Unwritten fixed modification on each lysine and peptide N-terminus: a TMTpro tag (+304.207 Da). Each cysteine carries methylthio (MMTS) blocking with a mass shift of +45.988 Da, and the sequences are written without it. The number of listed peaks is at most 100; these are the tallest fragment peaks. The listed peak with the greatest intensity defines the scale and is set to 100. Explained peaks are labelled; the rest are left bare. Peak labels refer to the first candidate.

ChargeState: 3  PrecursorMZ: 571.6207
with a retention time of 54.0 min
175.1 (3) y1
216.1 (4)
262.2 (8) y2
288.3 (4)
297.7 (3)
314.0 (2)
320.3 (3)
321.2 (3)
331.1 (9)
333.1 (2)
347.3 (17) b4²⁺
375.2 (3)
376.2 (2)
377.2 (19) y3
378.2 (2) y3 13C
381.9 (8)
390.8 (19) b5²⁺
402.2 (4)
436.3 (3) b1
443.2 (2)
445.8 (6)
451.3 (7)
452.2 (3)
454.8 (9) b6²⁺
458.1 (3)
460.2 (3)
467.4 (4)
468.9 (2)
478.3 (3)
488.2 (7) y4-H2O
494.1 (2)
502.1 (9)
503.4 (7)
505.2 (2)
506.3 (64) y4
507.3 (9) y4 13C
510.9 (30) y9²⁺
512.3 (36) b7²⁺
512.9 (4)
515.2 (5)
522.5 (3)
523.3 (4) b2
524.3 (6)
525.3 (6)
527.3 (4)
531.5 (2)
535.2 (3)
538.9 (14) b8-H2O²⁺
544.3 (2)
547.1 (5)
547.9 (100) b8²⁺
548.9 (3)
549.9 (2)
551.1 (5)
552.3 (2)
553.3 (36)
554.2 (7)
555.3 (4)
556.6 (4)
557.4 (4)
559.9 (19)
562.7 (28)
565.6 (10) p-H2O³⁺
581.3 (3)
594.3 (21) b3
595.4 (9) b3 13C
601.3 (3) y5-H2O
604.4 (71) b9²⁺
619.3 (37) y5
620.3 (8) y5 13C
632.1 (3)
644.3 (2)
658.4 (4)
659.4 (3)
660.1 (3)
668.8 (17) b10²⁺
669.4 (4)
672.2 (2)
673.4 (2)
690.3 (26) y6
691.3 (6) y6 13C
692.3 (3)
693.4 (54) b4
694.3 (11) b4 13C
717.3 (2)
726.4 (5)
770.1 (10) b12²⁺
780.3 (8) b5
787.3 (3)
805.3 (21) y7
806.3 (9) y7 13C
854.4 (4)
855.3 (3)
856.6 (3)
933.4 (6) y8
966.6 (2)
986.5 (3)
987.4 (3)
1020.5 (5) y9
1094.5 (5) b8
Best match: MSAVSQDAIEDSR - secure, 99%
Cleavages seen: 12 of 12
Species: Homo sapiens

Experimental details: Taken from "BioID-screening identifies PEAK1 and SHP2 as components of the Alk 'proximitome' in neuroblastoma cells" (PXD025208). Origin (species): Homo sapiens. Experimental condition: strain: neuroblastoma cell line expressing inducible ALK-BirA*; material: cells; extract: streptavidin pull-down of biotinylated proteins. The protease used was trypsin. The spectra come from Orbitrap Fusion Lumos, and fragmentation was by CID. Fragments were measured at unit resolution, so match them within 0.5 m/z.